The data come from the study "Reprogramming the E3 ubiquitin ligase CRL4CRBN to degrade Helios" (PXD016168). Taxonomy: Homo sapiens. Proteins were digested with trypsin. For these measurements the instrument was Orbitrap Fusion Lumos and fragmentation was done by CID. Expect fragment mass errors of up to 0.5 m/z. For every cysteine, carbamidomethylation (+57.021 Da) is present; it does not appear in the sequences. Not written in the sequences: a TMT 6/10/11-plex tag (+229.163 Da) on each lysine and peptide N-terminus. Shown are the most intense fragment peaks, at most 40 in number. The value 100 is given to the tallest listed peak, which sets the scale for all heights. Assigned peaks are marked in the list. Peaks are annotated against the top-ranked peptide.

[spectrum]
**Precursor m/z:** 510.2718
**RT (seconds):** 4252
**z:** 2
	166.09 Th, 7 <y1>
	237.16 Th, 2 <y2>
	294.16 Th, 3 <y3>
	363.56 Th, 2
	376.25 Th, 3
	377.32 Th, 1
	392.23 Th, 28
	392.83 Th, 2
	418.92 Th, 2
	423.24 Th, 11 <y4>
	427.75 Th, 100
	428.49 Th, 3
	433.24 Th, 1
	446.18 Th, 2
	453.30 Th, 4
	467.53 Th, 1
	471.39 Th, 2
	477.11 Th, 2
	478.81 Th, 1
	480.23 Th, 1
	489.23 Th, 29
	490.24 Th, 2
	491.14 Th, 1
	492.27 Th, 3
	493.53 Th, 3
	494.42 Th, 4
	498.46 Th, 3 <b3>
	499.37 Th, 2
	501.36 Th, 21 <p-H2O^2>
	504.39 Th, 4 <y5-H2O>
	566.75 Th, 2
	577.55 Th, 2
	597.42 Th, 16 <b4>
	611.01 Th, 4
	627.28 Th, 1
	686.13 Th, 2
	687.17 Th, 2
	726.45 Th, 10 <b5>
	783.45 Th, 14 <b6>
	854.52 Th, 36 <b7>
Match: NGPVEGAF [99%]
Formula: C43[13C]4H71N10[15N]O14; Intensity explained: 38%; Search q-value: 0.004; Organism: Homo sapiens; Neutral mass: 1018.529 Da; Residues the ladder does not order: N1-P3